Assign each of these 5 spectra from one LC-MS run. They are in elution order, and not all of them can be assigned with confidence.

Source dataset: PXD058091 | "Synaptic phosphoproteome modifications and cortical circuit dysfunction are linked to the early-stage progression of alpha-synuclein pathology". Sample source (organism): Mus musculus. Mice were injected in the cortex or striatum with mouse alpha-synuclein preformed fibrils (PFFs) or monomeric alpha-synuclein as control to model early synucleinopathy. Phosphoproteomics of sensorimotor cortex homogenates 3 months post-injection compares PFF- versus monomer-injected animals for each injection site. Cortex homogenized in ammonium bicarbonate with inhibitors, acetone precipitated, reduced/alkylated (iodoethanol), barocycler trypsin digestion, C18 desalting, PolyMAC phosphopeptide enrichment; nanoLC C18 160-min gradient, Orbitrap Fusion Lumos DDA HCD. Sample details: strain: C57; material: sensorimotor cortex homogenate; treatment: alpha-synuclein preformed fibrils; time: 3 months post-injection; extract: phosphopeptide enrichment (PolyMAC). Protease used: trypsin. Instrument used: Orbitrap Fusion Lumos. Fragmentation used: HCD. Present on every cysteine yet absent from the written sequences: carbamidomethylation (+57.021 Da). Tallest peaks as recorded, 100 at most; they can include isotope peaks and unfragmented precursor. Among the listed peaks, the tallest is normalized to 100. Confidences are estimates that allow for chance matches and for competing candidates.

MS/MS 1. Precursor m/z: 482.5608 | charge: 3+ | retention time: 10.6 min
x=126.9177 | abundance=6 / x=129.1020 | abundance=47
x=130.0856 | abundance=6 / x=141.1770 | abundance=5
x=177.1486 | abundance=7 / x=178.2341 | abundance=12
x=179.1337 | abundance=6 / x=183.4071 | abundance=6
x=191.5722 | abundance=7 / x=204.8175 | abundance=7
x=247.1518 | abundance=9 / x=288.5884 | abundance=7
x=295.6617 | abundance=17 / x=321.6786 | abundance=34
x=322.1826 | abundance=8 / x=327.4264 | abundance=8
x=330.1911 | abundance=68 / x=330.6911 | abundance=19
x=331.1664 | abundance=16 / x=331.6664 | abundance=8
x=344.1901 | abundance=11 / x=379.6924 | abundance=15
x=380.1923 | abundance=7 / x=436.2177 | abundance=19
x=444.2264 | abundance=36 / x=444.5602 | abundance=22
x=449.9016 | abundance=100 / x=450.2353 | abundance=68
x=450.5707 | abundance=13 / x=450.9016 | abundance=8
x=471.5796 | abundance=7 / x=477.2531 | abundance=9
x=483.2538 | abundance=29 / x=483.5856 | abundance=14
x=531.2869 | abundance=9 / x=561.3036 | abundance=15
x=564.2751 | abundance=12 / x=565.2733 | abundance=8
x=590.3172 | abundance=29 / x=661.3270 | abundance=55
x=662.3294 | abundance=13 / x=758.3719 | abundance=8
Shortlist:
1. RLNHS(+79.97)PPQSSSR 90%
Cleavages seen: 4 of 11
Fragment annotation:
295.6617: b5-H3PO4++
331.1664: y6++
331.6664: y6++ iso1
344.1901: b6-H3PO4++
379.6924: y7++
380.1923: y7++ iso1
436.2177: y4
449.9016: p-H3PO4+++
450.2353: p-H3PO4+++ iso1
450.5707: p-H3PO4+++ iso2
450.9016: p-H3PO4+++ iso3
564.2751: y5
565.2733: y5 iso1
590.3172: b5-H3PO4
661.3270: y6
662.3294: y6 iso1
758.3719: y7

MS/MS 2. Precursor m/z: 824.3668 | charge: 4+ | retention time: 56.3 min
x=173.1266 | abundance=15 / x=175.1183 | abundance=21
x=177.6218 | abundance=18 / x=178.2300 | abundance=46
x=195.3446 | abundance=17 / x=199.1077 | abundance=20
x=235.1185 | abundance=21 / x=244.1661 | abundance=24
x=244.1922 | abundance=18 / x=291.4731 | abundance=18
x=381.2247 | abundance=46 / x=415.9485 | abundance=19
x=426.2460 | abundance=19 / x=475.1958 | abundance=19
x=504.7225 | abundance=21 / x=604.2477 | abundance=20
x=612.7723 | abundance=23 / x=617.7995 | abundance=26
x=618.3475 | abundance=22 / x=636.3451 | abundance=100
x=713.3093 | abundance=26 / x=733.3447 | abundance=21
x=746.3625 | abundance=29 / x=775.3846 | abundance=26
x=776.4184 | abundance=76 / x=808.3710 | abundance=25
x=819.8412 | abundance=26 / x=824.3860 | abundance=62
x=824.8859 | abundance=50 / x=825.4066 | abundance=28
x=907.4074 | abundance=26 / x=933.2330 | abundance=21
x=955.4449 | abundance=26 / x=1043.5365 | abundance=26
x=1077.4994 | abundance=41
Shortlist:
1. TPSELHNDNFSLSTIAEGS(+79.97)HPNDDPSAPHK 15%
2. TPSELHNDNFS(+79.97)LSTIAEGSHPNDDPSAPHK 15%
3. TPSELHNDNFSLS(+79.97)TIAEGSHPNDDPSAPHK 10%
4. TPS(+79.97)ELHNDNFSLSTIAEGSHPNDDPSAPHK 10%
The peaks do not settle the modification site.
Fragment annotation for the first candidate:
199.1077: b2
381.2247: y3
504.7225: b9++
612.7723: b11-H2O++
636.3451: y6
1077.4994: y10

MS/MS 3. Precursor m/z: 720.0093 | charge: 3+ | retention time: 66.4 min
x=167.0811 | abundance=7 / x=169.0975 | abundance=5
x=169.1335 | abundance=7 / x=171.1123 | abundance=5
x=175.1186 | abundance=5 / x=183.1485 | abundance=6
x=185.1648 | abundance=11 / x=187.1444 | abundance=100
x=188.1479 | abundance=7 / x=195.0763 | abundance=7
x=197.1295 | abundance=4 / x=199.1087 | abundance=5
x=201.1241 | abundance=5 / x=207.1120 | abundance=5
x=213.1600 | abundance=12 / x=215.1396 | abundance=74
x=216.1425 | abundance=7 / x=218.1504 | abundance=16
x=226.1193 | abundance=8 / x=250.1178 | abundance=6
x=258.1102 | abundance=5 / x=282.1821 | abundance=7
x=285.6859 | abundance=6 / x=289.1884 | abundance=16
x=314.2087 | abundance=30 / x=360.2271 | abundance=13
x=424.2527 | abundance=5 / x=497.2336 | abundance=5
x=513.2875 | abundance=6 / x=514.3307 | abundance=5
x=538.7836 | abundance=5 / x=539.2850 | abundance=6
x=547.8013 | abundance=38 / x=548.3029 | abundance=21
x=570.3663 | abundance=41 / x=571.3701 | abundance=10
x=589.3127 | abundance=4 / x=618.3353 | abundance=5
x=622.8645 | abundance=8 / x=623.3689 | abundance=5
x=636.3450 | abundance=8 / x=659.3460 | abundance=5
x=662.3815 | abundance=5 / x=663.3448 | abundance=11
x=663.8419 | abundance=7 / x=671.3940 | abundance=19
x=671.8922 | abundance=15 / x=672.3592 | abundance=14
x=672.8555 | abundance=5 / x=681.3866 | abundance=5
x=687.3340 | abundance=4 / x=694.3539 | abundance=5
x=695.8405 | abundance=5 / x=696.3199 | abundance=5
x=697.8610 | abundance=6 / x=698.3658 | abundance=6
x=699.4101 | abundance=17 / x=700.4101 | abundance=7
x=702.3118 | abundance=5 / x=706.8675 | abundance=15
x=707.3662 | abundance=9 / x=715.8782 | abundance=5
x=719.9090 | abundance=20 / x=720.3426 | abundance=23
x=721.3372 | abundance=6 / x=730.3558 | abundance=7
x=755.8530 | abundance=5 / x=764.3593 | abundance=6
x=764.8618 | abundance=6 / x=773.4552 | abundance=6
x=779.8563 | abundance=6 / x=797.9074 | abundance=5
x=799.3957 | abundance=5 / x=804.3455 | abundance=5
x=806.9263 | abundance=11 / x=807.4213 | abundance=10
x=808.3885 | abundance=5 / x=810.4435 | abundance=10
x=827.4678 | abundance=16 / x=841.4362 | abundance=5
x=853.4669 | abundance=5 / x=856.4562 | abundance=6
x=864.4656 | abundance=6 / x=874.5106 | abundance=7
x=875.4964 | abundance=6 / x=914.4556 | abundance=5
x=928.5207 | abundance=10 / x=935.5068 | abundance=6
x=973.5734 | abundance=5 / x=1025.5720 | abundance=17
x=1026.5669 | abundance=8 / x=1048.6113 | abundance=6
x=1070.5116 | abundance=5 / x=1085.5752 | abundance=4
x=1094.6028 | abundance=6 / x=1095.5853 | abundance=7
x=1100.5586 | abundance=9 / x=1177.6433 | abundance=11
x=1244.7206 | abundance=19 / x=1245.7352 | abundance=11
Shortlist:
1. TLVLSSS(+79.97)PTS(+79.97)PTQEPLAAAK 85%
2. TLVLSS(+79.97)SPTS(+79.97)PTQEPLAAAK 10%
The peaks do not settle the modification site.
Cleavages seen: 12 of 19
Fragment annotation for the first candidate:
171.1123: int. PT-CO
185.1648: int. LV-CO
187.1444: a2
188.1479: a2 iso1
197.1295: b2-H2O
199.1087: int. PT
201.1241: y2-NH3
213.1600: int. LV
215.1396: b2
216.1425: b2 iso1
218.1504: y2
258.1102: int. QE
282.1821: int. PLA
285.6859: y6++
289.1884: y3
314.2087: b3
360.2271: y4
513.2875: y10++
514.3307: b5
547.8013: y11-H3PO4++
548.3029: y11-H3PO4++ iso1
570.3663: y6
571.3701: y6 iso1
687.3340: y13-NH3++
695.8405: y13++
699.4101: y7
700.4101: y7 iso1
730.3558: y14-H3PO4++
810.4435: y8-NH3
827.4678: y8
928.5207: y9
1025.5720: y10
1026.5669: y10 iso1
1094.6028: y11-H3PO4

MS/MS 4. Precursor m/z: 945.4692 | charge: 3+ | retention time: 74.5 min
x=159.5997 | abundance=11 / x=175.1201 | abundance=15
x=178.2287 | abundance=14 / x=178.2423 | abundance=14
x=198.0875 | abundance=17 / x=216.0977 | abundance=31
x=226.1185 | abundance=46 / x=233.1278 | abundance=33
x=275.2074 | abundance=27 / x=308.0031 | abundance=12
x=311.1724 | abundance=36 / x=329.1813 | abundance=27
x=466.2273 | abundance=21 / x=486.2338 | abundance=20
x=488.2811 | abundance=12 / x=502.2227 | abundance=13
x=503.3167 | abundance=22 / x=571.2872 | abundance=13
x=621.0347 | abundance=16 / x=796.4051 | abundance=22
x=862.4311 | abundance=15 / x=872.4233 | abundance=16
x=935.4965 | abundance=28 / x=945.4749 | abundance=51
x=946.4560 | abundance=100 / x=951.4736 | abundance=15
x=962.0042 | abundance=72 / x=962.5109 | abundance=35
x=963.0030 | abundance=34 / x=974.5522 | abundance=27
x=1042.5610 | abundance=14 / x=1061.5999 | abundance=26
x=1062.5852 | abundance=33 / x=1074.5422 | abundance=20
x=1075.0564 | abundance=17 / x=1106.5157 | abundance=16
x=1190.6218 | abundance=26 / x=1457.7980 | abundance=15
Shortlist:
1. QSLPYPQPGLES(+79.97)PGIESPTSSVLDKK 90%
Cleavages seen: 7 of 25
Fragment annotation:
198.0875: b2-H2O
216.0977: b2
226.1185: int. PQ
275.2074: y2
311.1724: b3-H2O
329.1813: b3
486.2338: int. PYPQ
503.3167: y4
571.2872: b5-H2O
796.4051: b7-H2O
962.0042: y19-H3PO4++
962.5109: y19-H3PO4++ iso1
974.5522: y9
1190.6218: y11
1457.7980: y14

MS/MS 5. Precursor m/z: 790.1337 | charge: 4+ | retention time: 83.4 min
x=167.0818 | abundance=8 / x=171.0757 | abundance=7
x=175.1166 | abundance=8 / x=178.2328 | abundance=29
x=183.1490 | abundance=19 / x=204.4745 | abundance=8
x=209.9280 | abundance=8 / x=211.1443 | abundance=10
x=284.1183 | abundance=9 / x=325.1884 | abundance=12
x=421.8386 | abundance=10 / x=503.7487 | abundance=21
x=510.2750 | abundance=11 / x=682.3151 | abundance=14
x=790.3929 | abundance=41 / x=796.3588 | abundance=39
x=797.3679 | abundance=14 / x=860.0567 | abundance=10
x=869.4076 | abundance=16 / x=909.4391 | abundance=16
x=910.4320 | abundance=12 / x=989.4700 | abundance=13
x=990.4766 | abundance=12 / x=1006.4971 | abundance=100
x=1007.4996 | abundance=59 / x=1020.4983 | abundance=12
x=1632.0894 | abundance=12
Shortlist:
1. SKAPGS(+79.97)PVSSLSADQASSSTLLPLNSGEFSR 25%
2. S(+79.97)KAPGSPVSSLSADQASSSTLLPLNSGEFSR 10%
The peaks do not settle the modification site.
Fragment annotation for the first candidate:
175.1166: y1
183.1490: int. LP-CO
211.1443: int. LP
325.1884: int. PLN
503.7487: y9++
510.2750: b6-H3PO4
682.3151: y6
796.3588: y7
797.3679: y7 iso1
909.4391: y8
989.4700: y9-NH3
990.4766: y9-NH3 iso1
1006.4971: y9
1007.4996: y9 iso1